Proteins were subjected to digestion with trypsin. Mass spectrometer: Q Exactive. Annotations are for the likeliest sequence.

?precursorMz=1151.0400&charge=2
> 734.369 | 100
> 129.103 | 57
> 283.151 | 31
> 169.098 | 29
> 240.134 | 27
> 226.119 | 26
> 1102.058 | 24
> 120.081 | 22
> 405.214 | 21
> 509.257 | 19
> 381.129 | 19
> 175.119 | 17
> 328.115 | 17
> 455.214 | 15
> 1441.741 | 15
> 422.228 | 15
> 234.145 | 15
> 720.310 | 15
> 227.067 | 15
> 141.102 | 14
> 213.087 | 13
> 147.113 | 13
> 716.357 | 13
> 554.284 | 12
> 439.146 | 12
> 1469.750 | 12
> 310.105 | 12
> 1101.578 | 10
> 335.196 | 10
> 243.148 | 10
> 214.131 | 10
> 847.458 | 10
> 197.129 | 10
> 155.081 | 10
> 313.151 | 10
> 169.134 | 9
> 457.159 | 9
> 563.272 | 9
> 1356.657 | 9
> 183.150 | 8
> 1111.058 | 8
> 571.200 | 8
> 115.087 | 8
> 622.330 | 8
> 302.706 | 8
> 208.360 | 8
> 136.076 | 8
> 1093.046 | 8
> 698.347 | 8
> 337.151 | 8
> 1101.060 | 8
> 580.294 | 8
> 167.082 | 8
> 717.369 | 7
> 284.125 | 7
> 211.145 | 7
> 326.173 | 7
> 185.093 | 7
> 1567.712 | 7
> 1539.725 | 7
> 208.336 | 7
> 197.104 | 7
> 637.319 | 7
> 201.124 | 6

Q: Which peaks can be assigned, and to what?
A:
* 120.081 = immonium F
* 129.103 = y1-H2O+
* 147.113 = y1+
* 155.081 = int PG
* 183.150 = int PL-CO
* 197.104 = b2-NH3+
* 211.145 = int PL
* 214.131 = b2+
* 226.119 = int PGA
* 234.145 = y2+
* 283.151 = b3-H3PO4+
* 313.151 = int PGAS
* 335.196 = y3+
* 381.129 = b3+
* 422.228 = y4+
* 509.257 = y5+
* 563.272 = y6-NH3+
* 580.294 = y6+
* 622.330 = b6-H3PO4+
* 637.319 = y7+
* 716.357 = y8-H2O+
* 720.310 = b6+
* 734.369 = y8+
* 847.458 = y9+
* 1102.058 = parent-H3PO4++
* 1356.657 = b13-H3PO4+
* 1469.750 = b14-H3PO4+
* 1539.725 = a14+
* 1567.712 = b14+

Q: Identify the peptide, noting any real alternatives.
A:
1. GRS[Phospho]PLEGVETSFNLPGASSTSK (confident, 99%)

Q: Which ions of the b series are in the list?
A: b2, b3, b6 and b14.